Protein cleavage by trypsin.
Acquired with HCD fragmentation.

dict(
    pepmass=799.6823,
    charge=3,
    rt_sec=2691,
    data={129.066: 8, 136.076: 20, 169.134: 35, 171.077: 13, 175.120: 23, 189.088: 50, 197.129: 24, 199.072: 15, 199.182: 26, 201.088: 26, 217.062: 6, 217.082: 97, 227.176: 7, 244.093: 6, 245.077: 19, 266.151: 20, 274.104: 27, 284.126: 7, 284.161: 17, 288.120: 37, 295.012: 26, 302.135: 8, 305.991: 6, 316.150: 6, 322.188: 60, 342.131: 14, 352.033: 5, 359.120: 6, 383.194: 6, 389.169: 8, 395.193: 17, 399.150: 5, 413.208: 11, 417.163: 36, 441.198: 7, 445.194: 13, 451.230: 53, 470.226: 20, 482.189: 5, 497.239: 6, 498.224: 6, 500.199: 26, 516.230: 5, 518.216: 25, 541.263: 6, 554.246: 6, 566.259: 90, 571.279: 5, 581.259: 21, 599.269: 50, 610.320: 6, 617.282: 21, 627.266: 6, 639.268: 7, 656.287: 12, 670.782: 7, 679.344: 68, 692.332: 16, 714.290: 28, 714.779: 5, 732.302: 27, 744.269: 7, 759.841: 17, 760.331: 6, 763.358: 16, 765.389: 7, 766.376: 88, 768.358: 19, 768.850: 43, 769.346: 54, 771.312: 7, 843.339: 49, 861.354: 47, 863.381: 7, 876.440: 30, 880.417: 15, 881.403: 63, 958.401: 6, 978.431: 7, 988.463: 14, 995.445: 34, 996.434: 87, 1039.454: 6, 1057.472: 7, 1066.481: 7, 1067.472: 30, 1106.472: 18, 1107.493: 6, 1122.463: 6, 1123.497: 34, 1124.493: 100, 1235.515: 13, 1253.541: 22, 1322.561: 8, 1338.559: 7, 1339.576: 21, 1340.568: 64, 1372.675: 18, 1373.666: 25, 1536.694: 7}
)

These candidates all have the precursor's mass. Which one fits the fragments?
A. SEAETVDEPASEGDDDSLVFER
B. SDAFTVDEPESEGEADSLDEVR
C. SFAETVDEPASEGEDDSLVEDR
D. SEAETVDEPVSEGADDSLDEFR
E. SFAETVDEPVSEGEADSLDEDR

D - SEAETVDEPVSEGADDSLDEFR. The counts of b and y ions that match are 12 for A, 2 for B, 2 for C, 26 for D and 4 for E.

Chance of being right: 99%
What each peak is: internal GA (129.07); internal PV-CO (169.13); y1 (175.12); a2 (189.09); internal PV (197.13); b2-H2O (199.07); internal EA (201.09); b2 (217.08); internal GAD (244.09); internal DE (245.08); internal PVS-H2O (266.15); internal SEG (274.10); internal AET-H2O (284.13); internal PVS (284.16); b3 (288.12); internal AET (302.14); internal TVD (316.15); y2 (322.19); internal DEP (342.13); internal GADD (359.12); a4 (389.17); b4-H2O (399.15); internal EPVS (413.21); b4 (417.16); y7^2 (441.20); internal ETVD (445.19); y3 (451.23); internal PVSEG (470.23); b5-H2O (500.20); b5 (518.22); internal PVSEGA (541.26); y4 (566.26); b6-H2O (599.27); b6 (617.28); y11^2 (627.27); y12^2 (670.78); y5 (679.34); b7-H2O (714.29); b7 (732.30); y14-H2O^2 (759.84); y14-NH3^2 (760.33); y6 (766.38); y14^2 (768.85); y14^2+i (769.35); b8-H2O (843.34); b8 (861.35); y7-H2O (863.38); y7 (881.40); b9 (958.40); y8-H2O (978.43); y8 (996.43); b10-H2O (1039.45); b10 (1057.47); y9 (1067.47); y10-H2O (1106.47); y10 (1124.49); y11-H2O (1235.52); y11 (1253.54); y12-H2O (1322.56); y12 (1340.57); y14 (1536.69)